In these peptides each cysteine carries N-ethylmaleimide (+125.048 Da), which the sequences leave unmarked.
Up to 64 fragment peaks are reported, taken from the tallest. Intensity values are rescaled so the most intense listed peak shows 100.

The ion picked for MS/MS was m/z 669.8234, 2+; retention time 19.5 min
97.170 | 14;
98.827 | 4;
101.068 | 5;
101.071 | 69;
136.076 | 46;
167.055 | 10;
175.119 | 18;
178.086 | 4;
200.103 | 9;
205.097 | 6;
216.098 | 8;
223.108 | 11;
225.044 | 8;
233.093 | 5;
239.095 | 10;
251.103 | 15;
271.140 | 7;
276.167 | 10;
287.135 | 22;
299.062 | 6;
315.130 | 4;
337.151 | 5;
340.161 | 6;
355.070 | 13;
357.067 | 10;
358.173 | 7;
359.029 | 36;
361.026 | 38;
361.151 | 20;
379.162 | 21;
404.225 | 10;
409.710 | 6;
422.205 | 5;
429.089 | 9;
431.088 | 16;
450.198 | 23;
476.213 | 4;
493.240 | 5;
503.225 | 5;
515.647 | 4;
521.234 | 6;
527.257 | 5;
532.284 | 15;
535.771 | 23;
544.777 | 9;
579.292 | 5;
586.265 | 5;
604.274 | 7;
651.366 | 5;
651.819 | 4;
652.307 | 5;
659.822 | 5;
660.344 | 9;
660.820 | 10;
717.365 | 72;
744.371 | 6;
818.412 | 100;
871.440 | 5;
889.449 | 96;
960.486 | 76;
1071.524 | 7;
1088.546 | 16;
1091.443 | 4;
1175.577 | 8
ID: YSQAATGQQQTR (confident, 99%)
Bond coverage: 11 of 11
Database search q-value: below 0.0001
Protein match: Kinesin-like protein Klp10A (Klp10A, Q960Z0)
Position in protein: 156-167
Measured neutral mass: 1337.632 Da
Explained peaks:
| m/z | ion |
|---|---|
| 175.12 | y(1)+ |
| 276.17 | y(2)+ |
| 404.23 | y(3)+ |
| 532.28 | y(4)+ |
| 660.34 | y(5)+ |
| 717.37 | y(6)+ |
| 818.41 | y(7)+ |
| 409.71 | y(7)++ |
| 889.45 | y(8)+ |
| 960.49 | y(9)+ |
| 1088.55 | y(10)+ |
| 544.78 | y(10)++ |
| 1175.58 | y(11)+ |
| 251.10 | b(2)+ |
| 379.16 | b(3)+ |
| 450.20 | b(4)+ |
| 521.23 | b(5)+ |
| 871.44 | y(8)-H2O+ |
| 1071.52 | y(10)-NH3+ |
| 535.77 | y(10)-H2O++ |
| 579.29 | y(11)-H2O++ |
| 233.09 | b(2)-H2O+ |
| 361.15 | b(3)-H2O+ |
| 503.23 | b(5)-H2O+ |
| 604.27 | b(6)-H2O+ |
| 223.11 | a(2)+ |
| 422.21 | a(4)+ |
| 493.24 | a(5)+ |
| 660.82 | prec-H2O++ |
| 200.10 | int QA |
| 216.10 | int SQ |
| 271.14 | int QAA |
| 287.14 | int SQA |
| 340.16 | int QQT-H2O |
| 358.17 | int QQT |
| 101.07 | imm Q |
| 136.08 | imm Y |

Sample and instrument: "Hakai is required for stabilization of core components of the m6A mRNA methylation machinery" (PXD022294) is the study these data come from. Species: Drosophila melanogaster. Experimental condition: strain: S2R+; material: cells; genotype: control knockdown (lacZ dsRNA). enzyme=trypsin. Instrument and fragmentation method: Q Exactive Plus, HCD.